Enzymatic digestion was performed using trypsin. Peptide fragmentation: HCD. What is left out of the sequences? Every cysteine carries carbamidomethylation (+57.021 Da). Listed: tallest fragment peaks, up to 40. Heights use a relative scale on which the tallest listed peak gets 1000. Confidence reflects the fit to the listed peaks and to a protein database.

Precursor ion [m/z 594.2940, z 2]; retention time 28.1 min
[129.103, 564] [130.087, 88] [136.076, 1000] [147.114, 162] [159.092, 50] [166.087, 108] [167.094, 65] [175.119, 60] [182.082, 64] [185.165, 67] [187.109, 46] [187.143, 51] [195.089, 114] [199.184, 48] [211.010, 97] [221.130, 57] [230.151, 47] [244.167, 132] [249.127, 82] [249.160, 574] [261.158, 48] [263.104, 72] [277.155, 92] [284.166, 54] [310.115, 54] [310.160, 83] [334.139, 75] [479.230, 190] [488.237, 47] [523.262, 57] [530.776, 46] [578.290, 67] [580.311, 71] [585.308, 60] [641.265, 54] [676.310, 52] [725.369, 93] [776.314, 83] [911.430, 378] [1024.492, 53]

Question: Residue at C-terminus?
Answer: It is lysine (K).

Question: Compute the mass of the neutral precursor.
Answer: That works out to 1186.573 Da: (m/z − 1.00728) × 2.

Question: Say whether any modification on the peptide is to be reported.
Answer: No, there is none to report.

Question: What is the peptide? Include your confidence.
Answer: YIGEFVSMNK, probability 99%

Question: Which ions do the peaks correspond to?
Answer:
- 147.114: y1
- 261.158: y2
- 479.230: y4
- 578.290: y5
- 725.369: y6
- 911.430: y8
- 277.155: b2
- 129.103: y1-H2O
- 130.087: y1-NH3
- 249.160: a2
- 187.109: int. VS
- 334.139: int. GEF
- 136.076: imm(Y)